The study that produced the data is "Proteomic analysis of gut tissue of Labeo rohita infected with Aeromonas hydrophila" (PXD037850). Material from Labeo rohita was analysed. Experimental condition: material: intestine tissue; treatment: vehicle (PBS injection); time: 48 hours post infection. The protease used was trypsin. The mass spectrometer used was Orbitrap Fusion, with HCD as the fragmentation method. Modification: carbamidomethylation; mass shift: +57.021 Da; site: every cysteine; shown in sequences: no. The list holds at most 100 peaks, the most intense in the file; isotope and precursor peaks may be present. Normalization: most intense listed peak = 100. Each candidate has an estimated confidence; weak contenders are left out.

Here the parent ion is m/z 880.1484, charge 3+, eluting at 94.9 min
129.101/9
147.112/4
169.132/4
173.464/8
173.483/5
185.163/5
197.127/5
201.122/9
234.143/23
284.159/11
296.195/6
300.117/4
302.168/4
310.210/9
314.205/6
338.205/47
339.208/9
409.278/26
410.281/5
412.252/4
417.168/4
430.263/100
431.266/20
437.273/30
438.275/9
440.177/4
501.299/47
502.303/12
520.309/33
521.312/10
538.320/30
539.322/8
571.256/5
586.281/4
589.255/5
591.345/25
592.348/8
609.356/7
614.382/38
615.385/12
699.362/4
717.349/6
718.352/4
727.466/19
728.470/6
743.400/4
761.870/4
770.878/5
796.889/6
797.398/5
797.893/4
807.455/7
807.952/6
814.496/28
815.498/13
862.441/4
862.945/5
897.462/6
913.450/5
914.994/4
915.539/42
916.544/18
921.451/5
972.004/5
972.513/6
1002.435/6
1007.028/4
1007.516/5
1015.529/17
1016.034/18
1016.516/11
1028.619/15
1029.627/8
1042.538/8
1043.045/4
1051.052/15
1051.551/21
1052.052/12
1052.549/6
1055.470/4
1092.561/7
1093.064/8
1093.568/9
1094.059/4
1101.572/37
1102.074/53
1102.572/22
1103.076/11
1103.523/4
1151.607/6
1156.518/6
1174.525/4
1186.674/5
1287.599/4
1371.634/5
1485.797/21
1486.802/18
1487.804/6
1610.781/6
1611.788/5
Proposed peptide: [Gln->pyro-Glu]-QLLVTASNSQKPSDSALTSLLAPVSK
Confidence: confident
Molecular formula: C115H196N30O40 | Monoisotopic mass: 2637.4225 Da | Precursor mass error: +0.3 ppm | Backbone bonds with an ion: 17 of 25 | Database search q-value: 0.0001 | From protein: Adenylyl cyclase-associated protein (H4Q32_006205, A0ABQ8LQF4) | Protein positions: 98-123 | Taxon: Labeo rohita | Precursor neutral mass: 2637.423 Da
Marked peaks:
129.101  y_1-H2O
147.112  y_1
197.127  a_2
201.122  int(VT)
234.143  y_2
284.159  int(PVS)
296.195  int(LVT-H2O)
300.117  int(PSD)
302.168  int(LTS)
310.210  a_3
314.205  int(LVT)
338.205  b_3
339.208  b_3 iso1
409.278  a_4
410.281  a_4 iso1
412.252  y_4-H2O
417.168  int(SNSQ)
430.263  y_4
431.266  y_4 iso1
437.273  b_4
438.275  b_4 iso1
501.299  y_5
502.303  y_5 iso1
520.309  b_5-H2O
521.312  b_5-H2O iso1
538.320  b_5
539.322  b_5 iso1
591.345  b_6-H2O
592.348  b_6-H2O iso1
609.356  b_6
614.382  y_6
615.385  y_6 iso1
727.466  y_7
728.470  y_7 iso1
743.400  y_15++
761.870  b_15-NH3++
796.889  b_16-H2O++
797.398  b_16-H2O++ iso1
797.893  b_16-H2O++ iso2
807.455  y_16++
807.952  y_16++ iso1
814.496  y_8
815.498  y_8 iso1
862.441  b_17++
862.945  b_17++ iso1
897.462  b_9
914.994  y_18++
915.539  y_9
916.544  y_9 iso1
1007.028  y_20-NH3++
1007.516  b_10-H2O
1015.529  y_20++
1016.034  y_20++ iso1
1028.619  y_10
1029.627  y_10 iso1
1042.538  y_21-NH3++
1043.045  y_21-NH3++ iso1
1051.052  y_21++
1051.551  y_21++ iso1
1052.052  y_21++ iso2
1052.549  y_21++ iso3
1092.561  y_22-H2O++
1093.064  y_22-H2O++ iso1
1093.568  y_22-H2O++ iso2
1101.572  y_22++
1102.074  y_22++ iso1
1102.572  y_22++ iso2
1103.076  y_22++ iso3
1485.797  y_15
1486.802  y_15 iso1
1487.804  y_15 iso2
1610.781  b_16
1611.788  b_16 iso1